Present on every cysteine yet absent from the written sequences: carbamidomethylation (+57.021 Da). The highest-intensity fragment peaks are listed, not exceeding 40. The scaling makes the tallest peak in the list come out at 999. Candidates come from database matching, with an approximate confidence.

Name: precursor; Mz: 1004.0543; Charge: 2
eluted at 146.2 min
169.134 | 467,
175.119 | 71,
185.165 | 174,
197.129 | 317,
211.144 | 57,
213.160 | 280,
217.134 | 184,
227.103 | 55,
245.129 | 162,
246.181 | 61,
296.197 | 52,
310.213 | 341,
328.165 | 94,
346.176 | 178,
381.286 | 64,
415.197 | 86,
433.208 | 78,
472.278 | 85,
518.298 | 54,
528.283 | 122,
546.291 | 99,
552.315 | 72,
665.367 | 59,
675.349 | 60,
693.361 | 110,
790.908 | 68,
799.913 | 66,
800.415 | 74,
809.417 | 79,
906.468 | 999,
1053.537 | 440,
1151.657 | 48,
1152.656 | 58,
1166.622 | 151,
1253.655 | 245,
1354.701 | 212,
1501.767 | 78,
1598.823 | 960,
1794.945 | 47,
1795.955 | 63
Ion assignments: 175.119 = y1 +R, 552.315 = y4 +YIT, 809.417 = y7 +GAE, 906.468 = y8 +P, 1053.537 = y9 +F, 1166.622 = y10 +L, 1253.655 = y11 +S, 1354.701 = y12 +T, 1501.767 = y13 +F, 1598.823 = y14 +P, 799.913 = y14 2+, 1794.945 = y16 +PV, 213.160 = b2 +VL, 310.213 = b3 +P, 790.908 = y14-H2O 2+, 185.165 = a2, 169.134 = PV-CO internal, 197.129 = PV internal, 211.144 = LP internal, 217.134 = PF-CO internal, 245.129 = PF internal, 328.165 = PFT-H2O internal, 346.176 = PFT internal, 433.208 = PFTS internal, 546.291 = PFTSL internal, 693.361 = PFTSLF internal, 800.415 = y14 2+ iso1, 1795.955 = y16 iso1
Peptide candidates:
1. VLPVPFTSLFPGAEYITR, almost certain
Formula: C97H147N21O25; Precursor error: +3.2 ppm; Cleavages seen: 12 of 17; From protein: dipeptidyl-peptidase IV (LOC127350221, A0A8C4NW34); Position in protein: 388-405; Protein's organism: Dicentrarchus labrax; Precursor neutral mass: 2006.094 Da; Order not fixed by the main ion series: V1-L2, G12-E14, Y15-T17

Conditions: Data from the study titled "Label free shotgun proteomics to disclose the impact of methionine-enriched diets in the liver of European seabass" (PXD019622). Species sampled: Dicentrarchus labrax. The sample: material: liver; time: 85 days of feeding. The sample was digested using trypsin. The peptides were measured on Q Exactive.